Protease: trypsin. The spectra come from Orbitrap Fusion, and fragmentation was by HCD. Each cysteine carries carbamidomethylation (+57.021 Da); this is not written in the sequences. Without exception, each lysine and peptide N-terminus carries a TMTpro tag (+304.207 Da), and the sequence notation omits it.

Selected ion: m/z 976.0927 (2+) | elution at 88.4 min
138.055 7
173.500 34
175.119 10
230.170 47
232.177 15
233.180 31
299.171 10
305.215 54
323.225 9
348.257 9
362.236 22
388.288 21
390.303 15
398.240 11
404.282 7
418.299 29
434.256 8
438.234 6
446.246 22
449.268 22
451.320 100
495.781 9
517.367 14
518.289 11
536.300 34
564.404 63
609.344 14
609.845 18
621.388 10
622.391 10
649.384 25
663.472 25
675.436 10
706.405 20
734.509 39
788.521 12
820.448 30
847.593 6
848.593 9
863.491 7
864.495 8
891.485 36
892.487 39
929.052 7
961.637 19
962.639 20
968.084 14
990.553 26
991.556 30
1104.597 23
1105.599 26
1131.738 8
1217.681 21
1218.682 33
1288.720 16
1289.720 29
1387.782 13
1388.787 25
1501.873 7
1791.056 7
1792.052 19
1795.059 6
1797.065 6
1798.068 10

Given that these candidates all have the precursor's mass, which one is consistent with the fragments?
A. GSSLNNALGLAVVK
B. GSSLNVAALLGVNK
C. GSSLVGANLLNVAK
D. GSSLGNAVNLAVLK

Result: D, GSSLGNAVNLAVLK. b and y ions matched: 5 for A, 5 for B, 7 for C and 19 for D.

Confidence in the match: 99%
Peak assignments: internal NLA = 299.171, intact tag = 305.215, b1 = 362.236, internal AVNL = 398.240, b2 = 449.268, y1 = 451.320, b3-H2O = 518.289, b3 = 536.300, y2 = 564.404, a4 = 621.388, b4 = 649.384, y3 = 663.472, b5 = 706.405, y4 = 734.509, b6 = 820.448, y5 = 847.593, a7 = 863.491, b7 = 891.485, b7 isotope = 892.487, y6 = 961.637, y6 isotope = 962.639, b8 = 990.553, b8 isotope = 991.556, b9 = 1104.597, b9 isotope = 1105.599, y8 = 1131.738, b10 = 1217.681, b11 = 1288.720, b12 = 1387.782